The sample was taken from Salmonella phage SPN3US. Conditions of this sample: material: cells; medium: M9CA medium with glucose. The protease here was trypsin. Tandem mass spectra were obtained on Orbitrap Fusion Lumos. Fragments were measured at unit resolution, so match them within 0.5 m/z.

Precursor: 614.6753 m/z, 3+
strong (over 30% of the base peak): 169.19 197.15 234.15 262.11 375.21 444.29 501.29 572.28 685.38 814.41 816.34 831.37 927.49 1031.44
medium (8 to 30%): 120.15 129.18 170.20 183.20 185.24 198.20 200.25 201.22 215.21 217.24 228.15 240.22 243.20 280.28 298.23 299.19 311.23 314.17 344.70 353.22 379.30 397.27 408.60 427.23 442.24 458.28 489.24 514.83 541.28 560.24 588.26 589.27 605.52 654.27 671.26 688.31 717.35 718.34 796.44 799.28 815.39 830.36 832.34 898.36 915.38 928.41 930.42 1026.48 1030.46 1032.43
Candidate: NFINAQQVIELAGPLSK, very strong
Modifications: none | Calculated mass: 1841.0047 Da | Cleavages seen: 13 of 16 | Residues whose order the peaks leave open: N1-F2, P14-L15, S16-K17
Matched peaks: 120.15 -> imm. F | 234.15 -> y2 | 262.11 -> b2 | 375.21 -> b3 | 427.23 -> y4-NH3 | 444.29 -> y4 | 458.28 -> b8^2 | 489.24 -> b4 | 501.29 -> y5 | 514.83 -> b9^2 | 560.24 -> b5 | 572.28 -> y6 | 671.26 -> b6-NH3 or b12^2 | 685.38 -> y7 | 688.31 -> b6 | 814.41 -> y8 | 815.39 -> y8 13C | 816.34 -> b7 | 915.38 -> b8 | 927.49 -> y9 | 928.41 -> y9 13C | 1026.48 -> y10